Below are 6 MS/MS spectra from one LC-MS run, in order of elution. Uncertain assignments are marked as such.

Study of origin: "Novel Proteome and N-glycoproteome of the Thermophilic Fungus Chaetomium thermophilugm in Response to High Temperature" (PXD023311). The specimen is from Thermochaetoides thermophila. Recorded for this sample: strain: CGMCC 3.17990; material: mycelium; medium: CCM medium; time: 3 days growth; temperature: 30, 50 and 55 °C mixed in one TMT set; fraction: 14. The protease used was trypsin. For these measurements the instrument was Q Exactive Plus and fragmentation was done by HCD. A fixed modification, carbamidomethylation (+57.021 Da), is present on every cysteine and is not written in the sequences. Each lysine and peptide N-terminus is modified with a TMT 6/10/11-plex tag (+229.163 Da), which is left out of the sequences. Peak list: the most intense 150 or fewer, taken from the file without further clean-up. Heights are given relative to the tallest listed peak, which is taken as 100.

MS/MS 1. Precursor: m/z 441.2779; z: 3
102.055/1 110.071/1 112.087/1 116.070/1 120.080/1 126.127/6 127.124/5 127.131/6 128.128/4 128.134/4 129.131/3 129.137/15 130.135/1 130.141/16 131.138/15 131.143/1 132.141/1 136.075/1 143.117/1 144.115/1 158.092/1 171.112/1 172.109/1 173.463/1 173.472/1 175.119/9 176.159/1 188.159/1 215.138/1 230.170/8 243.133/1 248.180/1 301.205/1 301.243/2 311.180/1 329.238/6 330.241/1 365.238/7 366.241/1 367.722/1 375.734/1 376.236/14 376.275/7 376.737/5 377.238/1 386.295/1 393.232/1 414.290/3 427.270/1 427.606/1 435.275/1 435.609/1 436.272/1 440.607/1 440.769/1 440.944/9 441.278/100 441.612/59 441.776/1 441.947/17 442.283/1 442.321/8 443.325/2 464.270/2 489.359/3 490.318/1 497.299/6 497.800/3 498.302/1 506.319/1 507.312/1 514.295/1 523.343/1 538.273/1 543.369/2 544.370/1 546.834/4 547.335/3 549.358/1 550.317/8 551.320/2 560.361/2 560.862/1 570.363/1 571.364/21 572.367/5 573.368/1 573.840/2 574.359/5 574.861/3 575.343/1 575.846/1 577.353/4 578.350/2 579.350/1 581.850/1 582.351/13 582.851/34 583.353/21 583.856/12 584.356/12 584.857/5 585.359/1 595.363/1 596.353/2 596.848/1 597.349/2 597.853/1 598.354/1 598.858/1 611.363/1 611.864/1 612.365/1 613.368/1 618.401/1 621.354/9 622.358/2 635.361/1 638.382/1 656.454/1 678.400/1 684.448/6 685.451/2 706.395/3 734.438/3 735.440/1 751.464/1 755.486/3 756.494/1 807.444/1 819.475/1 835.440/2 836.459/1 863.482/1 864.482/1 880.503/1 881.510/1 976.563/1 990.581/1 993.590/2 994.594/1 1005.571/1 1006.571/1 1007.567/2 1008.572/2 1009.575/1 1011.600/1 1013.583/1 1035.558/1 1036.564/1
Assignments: no assignments
Ranking: unassigned

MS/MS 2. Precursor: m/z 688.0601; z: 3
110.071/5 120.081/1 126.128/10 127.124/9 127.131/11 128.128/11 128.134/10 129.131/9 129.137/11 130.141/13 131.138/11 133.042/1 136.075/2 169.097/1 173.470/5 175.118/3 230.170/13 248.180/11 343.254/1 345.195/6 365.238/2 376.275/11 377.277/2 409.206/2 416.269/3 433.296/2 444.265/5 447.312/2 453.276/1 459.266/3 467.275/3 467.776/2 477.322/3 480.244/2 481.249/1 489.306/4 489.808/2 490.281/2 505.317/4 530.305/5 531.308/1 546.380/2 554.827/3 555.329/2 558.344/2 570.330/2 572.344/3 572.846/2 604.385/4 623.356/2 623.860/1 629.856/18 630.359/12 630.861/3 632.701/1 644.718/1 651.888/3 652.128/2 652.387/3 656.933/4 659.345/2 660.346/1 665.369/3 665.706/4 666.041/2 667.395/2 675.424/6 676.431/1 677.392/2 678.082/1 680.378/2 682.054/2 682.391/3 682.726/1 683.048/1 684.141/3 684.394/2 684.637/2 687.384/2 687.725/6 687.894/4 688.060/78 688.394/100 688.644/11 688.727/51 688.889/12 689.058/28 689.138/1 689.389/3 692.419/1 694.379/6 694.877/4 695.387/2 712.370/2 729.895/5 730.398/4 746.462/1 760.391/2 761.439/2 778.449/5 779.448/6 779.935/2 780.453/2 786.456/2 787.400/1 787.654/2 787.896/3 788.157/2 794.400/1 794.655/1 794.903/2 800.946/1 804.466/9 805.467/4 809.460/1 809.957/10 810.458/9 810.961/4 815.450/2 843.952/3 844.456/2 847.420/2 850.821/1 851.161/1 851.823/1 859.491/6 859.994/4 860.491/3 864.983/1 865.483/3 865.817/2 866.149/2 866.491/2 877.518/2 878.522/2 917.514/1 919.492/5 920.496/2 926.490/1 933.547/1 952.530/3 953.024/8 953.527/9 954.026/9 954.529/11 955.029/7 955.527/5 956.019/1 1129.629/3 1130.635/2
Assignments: no assignments
Ranking: none found

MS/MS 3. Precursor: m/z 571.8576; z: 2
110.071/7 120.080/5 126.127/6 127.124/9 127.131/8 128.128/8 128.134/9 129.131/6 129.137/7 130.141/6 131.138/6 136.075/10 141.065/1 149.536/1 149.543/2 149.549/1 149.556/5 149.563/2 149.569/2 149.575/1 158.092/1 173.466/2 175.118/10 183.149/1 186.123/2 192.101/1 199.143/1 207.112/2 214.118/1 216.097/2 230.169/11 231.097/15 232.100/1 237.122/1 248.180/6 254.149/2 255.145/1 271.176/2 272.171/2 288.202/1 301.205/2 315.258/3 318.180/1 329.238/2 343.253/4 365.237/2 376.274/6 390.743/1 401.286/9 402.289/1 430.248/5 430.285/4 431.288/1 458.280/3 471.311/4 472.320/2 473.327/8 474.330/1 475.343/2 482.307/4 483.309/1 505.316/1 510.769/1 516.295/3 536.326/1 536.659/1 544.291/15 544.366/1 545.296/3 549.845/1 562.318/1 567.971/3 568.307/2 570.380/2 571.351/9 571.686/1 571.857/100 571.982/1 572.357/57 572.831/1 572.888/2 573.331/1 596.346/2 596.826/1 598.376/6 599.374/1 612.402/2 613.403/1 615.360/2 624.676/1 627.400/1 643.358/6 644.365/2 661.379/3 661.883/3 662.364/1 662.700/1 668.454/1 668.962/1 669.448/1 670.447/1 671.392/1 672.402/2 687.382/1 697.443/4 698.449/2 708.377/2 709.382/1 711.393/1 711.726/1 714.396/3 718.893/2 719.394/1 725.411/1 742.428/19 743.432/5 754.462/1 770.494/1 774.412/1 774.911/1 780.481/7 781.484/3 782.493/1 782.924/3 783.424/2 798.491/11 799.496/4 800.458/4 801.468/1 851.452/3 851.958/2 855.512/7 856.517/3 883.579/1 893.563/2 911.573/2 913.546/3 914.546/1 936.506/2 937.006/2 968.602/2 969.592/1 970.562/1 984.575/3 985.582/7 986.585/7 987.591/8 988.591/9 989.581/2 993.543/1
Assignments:
126.127 → reporter ion
127.124 → reporter ion
127.131 → reporter ion
128.128 → reporter ion
128.134 → reporter ion
129.131 → reporter ion
129.137 → reporter ion
130.141 → reporter ion
131.138 → reporter ion
158.092 → y1-NH3
175.118 → y1
230.169 → whole tag
271.176 → y2-NH3
288.202 → y2
315.258 → a1
343.253 → b1
401.286 → y3
402.289 → y3 isotope
471.311 → b2
571.857 → parent^2+
572.357 → parent^2+ isotope
627.400 → b4
672.402 → y6
742.428 → b5
743.432 → b5 isotope
800.458 → y7
801.468 → y7 isotope
855.512 → b6
856.517 → b6 isotope
968.602 → b7
Ranking:
1. LQVGDIIR (75%)

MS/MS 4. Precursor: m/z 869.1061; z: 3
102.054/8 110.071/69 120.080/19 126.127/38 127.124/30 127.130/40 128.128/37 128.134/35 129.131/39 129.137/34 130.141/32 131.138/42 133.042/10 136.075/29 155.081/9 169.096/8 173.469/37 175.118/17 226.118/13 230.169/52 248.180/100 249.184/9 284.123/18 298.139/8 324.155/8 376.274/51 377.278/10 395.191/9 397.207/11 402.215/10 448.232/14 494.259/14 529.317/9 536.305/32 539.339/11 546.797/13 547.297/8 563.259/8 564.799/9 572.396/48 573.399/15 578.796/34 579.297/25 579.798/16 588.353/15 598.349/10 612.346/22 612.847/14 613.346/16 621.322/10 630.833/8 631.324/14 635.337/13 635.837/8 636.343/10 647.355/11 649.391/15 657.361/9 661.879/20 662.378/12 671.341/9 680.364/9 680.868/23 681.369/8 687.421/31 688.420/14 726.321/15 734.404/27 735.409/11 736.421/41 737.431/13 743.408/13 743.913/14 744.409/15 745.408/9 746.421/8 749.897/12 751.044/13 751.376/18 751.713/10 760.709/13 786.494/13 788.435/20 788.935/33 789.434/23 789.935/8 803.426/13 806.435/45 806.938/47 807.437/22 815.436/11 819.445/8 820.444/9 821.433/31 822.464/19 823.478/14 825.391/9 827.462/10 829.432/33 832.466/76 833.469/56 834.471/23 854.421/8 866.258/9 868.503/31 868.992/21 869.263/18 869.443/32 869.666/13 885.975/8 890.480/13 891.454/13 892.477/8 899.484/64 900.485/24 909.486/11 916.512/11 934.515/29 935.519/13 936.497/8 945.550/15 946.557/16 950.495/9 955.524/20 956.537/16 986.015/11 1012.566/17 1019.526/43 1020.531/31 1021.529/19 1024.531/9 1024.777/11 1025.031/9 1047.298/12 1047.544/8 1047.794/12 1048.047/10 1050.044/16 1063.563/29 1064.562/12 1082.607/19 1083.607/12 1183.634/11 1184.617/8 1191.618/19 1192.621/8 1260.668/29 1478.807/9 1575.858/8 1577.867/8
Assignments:
102.054 → imm(E)
126.127 → reporter ion
127.124 → reporter ion
127.130 → reporter ion
128.128 → reporter ion
128.134 → reporter ion
129.131 → reporter ion
129.137 → reporter ion
130.141 → reporter ion
131.138 → reporter ion
133.042 → imm(C(cam))
136.075 → imm(Y)
230.169 → whole tag
376.274 → y1
377.278 → y1 isotope
536.305 → y2
621.322 → b3
649.391 → y3
734.404 → b4
735.409 → b4 isotope
736.421 → y4
737.431 → y4 isotope
803.426 → b5-H2O
821.433 → b5
899.484 → y5
900.485 → y5 isotope
916.512 → b6-H2O
934.515 → b6
935.519 → b6 isotope
1012.566 → y6
1063.563 → b7
1064.562 → b7 isotope
1183.634 → y8
1191.618 → b8
1192.621 → b8 isotope
Ranking:
1. YNNLSLEQCAGNIYSLCK (99%)
Mass error: -4.5 ppm
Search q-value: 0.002
Protein: Pumilio domain-containing protein (CTHT_0002090, G0RZ87)

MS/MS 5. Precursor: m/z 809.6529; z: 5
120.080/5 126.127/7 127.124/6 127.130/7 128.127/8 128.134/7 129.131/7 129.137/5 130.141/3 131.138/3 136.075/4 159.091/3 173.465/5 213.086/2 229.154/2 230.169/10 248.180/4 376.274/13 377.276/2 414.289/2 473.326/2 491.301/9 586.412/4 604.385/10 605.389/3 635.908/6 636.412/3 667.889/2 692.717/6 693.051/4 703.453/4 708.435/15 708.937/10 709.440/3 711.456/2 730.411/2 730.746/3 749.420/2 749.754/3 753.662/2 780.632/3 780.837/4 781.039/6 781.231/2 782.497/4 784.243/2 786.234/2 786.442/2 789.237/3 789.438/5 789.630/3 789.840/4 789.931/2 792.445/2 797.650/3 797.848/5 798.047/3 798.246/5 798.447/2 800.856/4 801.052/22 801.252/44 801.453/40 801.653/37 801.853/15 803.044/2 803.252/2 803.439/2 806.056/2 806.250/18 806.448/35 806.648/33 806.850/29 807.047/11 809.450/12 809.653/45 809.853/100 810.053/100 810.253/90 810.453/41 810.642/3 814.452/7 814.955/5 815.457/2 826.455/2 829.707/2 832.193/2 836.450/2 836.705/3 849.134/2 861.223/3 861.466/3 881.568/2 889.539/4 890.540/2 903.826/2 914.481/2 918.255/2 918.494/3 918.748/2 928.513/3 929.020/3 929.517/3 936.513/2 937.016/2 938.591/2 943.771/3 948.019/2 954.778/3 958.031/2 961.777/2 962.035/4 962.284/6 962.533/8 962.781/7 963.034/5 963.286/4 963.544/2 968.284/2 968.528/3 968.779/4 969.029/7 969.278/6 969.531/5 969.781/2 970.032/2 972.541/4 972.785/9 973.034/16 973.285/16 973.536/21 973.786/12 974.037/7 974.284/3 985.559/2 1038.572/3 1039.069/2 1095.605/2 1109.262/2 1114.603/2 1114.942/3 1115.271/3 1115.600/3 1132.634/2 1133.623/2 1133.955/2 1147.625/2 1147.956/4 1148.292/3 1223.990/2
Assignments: no assignments
Ranking: unknown

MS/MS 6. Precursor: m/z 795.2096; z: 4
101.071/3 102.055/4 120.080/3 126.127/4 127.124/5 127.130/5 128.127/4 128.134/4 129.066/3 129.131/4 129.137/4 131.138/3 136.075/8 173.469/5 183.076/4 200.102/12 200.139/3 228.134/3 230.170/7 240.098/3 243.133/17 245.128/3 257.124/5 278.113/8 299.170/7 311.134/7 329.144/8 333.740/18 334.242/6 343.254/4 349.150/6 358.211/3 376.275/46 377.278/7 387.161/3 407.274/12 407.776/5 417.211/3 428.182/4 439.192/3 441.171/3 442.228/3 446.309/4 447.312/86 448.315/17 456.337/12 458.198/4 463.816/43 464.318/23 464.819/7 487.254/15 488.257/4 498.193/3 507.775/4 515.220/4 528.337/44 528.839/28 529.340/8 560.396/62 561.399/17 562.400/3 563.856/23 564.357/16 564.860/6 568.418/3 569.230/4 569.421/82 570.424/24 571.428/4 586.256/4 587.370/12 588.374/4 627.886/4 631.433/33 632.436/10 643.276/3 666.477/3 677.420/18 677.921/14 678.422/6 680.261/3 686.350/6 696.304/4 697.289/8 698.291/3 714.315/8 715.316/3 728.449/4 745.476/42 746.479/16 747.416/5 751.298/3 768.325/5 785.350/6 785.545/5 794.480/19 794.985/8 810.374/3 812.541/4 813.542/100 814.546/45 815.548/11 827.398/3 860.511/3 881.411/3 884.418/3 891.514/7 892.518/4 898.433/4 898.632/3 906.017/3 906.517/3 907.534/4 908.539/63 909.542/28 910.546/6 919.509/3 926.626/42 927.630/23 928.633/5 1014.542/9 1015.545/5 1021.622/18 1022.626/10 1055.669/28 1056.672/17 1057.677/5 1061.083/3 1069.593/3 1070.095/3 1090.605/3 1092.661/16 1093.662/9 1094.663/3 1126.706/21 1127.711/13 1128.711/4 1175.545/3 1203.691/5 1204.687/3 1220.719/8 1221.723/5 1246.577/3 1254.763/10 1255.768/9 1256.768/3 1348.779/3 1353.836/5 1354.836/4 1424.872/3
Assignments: no assignments
Ranking: no peptide assigned